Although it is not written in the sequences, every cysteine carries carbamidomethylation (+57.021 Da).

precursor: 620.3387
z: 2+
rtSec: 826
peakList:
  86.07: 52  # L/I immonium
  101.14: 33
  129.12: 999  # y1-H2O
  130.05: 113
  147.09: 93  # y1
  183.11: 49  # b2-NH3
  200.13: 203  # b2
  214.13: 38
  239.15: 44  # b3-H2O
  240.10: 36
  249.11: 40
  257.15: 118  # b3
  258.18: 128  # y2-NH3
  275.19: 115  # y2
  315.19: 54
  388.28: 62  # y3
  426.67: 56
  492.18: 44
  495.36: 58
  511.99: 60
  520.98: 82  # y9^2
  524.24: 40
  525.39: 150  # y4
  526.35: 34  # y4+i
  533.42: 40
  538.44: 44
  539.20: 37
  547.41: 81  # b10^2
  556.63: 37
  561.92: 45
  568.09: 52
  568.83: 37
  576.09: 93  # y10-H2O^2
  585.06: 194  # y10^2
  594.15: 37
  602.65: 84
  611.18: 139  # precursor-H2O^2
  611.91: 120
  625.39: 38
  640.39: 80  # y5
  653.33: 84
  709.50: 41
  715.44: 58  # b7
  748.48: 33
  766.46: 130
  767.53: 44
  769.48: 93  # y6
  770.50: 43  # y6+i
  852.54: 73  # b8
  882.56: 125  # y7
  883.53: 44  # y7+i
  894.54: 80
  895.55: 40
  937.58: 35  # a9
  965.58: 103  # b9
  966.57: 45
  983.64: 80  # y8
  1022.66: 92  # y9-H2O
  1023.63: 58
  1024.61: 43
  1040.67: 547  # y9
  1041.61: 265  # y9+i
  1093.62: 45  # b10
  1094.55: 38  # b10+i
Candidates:
1. AKGTLEDHIQK	99%
Modifications: none
Theoretical neutral mass: 1238.6619 Da
Precursor error: +0.8 ppm
Matched intensity: 71%
Cleavages seen: 10 of 10
Measured neutral mass: 1238.663 Da
Order not shown by the fragments: none

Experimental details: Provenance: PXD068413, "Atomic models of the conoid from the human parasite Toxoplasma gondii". The material is from Toxoplasma gondii. The protease used was trypsin. Acquired on Orbitrap Eclipse. Fragment tolerance: 0.5 m/z.